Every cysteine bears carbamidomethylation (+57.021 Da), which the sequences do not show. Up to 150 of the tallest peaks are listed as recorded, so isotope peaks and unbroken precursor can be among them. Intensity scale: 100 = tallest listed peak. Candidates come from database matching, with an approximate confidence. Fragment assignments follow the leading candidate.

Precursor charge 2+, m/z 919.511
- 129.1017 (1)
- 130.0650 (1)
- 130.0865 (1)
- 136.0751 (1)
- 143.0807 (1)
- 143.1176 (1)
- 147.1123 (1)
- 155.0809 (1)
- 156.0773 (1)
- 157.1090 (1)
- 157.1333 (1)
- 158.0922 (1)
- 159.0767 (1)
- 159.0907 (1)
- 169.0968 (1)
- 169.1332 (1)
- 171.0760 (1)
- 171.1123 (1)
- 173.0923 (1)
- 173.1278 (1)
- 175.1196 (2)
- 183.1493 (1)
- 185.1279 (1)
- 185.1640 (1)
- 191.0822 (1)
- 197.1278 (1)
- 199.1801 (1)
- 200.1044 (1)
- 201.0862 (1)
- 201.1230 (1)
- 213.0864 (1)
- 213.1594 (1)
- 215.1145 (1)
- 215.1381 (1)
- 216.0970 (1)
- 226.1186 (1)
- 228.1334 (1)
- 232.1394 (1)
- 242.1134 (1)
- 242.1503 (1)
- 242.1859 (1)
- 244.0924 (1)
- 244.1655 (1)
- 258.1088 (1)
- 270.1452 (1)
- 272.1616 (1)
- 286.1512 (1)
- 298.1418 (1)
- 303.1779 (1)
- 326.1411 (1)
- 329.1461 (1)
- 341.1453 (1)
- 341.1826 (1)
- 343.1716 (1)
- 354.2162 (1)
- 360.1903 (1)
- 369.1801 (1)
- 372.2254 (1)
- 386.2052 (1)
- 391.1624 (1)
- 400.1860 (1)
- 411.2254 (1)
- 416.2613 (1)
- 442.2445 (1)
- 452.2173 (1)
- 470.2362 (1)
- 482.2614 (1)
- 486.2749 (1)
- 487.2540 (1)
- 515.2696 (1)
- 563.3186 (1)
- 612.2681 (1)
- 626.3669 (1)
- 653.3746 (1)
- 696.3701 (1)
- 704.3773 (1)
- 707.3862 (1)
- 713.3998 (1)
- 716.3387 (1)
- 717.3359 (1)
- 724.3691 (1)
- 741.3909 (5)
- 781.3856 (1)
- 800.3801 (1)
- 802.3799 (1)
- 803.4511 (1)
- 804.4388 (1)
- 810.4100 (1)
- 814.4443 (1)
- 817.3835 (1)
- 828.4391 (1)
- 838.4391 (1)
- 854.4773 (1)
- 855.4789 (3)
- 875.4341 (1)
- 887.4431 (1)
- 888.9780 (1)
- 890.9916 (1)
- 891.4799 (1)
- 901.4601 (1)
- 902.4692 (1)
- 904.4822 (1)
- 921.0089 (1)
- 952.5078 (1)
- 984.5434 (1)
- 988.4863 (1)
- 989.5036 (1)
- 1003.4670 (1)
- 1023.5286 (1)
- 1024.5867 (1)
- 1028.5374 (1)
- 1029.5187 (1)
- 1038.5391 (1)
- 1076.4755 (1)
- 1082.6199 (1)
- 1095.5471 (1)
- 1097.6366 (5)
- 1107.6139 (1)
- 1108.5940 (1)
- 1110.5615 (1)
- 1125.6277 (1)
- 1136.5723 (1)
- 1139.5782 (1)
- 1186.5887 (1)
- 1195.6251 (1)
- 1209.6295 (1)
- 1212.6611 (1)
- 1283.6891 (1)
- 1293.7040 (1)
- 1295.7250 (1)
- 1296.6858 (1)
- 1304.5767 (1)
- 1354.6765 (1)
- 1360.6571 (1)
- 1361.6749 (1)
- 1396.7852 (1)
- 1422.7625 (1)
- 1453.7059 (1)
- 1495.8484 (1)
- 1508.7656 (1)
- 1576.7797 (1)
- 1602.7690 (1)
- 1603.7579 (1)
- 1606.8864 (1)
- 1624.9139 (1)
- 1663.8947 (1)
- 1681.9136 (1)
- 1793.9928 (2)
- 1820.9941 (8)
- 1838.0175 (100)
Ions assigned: prec = 1838.0175, y11 = 1097.6366, b7 = 741.3909, y1 = 175.1196, b11 = 1125.6277, b14 = 1422.7625, y4 = 416.2613, y17 = 1681.9136, b7-NH3 = 724.3691, y10 = 984.5434, b8 = 854.4773, y7 = 713.3998, y13 = 1283.6891, b17 = 1663.8947, y12 = 1212.6611, b10 = 1024.5867, y1-H2O = 157.1090, b3 = 343.1716, y8 = 814.4443, y2 = 232.1394, y15 = 1495.8484, b11-H2O = 1107.6139, y3-NH3 = 286.1512, y14 = 1396.7852, y7-NH3 = 696.3701, y1-NH3 = 158.0922, y16-NH3^2+ = 804.4388, y3 = 303.1779, b6 = 626.3669, b13 = 1293.7040, b11^2+ = 563.3186, b3-NH3 = 326.1411, y2-NH3 = 215.1145, b11-NH3 = 1108.5940, b4 = 442.2445, y16 = 1624.9139, b16 = 1606.8864, y12-NH3 = 1195.6251
Candidate: RGEVLADIGLTPAEIAGR - low
Precursor neutral mass: 1837.007 Da

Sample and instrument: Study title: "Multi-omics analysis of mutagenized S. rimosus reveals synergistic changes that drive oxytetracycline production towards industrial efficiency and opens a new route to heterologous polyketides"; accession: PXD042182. The sample derives from Streptomyces rimosus subsp. rimosus. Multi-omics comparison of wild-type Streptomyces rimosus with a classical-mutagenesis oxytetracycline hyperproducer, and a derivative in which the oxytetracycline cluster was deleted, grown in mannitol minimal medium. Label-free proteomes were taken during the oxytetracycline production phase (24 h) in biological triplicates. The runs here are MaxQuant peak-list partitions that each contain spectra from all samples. The sample: material: cells. enzyme=trypsin. Measurements were performed with Q Exactive HF as the instrument. Fragment peaks have been charge-reduced to 1+ wherever their charge could be determined.